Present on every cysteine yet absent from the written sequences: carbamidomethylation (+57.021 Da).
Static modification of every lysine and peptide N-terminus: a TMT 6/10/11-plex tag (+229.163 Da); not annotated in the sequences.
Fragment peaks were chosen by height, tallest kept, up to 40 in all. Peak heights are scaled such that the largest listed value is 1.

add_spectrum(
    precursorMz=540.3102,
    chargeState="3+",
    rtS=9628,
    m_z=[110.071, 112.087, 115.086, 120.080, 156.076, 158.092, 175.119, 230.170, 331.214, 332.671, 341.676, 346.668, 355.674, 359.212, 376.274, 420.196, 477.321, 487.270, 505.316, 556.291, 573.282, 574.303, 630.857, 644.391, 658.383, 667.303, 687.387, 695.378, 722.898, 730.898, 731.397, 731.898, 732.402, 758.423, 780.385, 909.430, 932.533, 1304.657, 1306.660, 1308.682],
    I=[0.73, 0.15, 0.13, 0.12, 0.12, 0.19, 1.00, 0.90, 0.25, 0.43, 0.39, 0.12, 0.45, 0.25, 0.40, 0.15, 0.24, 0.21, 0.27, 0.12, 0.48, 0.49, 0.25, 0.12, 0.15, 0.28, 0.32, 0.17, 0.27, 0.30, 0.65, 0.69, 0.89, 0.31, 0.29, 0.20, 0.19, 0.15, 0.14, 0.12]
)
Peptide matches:
- EQSLAAEKER, firm
Formula: C63[13C]8H121N17[15N]2O23
Error: -0.3 ppm
Matched intensity: 40%
Cleavages seen: 8 of 9
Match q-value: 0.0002
Protein's organism: Chlamydomonas reinhardtii
Order taken from the database: A6-E7
Assigned peaks:
112.087,R-NH3 immonium
158.092,y1-NH3
175.119,y1
230.170,whole tag
331.214,y3++
359.212,b1
487.270,b2
556.291,b3-H2O
574.303,b3
630.857,y9++
644.391,y3-NH3
658.383,b8++
687.387,b4
722.898,b9++
758.423,b5
932.533,y6

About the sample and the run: The sample derives from Chlamydomonas reinhardtii. Sample details: method: TMT 6-plex, Q Exactive Plus. Proteins were digested with trypsin. Fragmented by HCD.